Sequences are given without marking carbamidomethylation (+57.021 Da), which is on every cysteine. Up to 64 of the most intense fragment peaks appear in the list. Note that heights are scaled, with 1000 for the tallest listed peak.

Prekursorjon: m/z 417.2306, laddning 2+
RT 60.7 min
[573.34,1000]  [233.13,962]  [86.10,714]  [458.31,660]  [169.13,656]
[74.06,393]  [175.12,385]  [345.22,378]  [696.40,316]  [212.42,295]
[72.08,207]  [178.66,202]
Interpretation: M(+15.99)IDLGLR
Reliability: 0.50
Close rivals: M(+15.99)IDIGIR (prob. 0.50)
Explained peaks, assuming the first:
[573.34,1000][y5]  [233.13,962][a2]  [86.10,714][immonium L/I]  [458.31,660][y4]  [169.13,656][unassigned]
[74.06,393][unassigned]  [175.12,385][y1]  [345.22,378][y3]  [696.40,316][unassigned]  [212.42,295][unassigned]
[72.08,207][unassigned]  [178.66,202][unassigned]

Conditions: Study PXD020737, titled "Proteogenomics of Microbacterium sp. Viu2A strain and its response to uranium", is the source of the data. The origin of the sample is Microbacterium sp. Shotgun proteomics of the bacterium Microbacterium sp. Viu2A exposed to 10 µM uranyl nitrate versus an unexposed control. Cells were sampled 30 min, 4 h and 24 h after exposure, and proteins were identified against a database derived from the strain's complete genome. Experimental condition: strain: Viu2A. The proteins underwent trypsin digestion. The measurements were made on Q Exactive HF.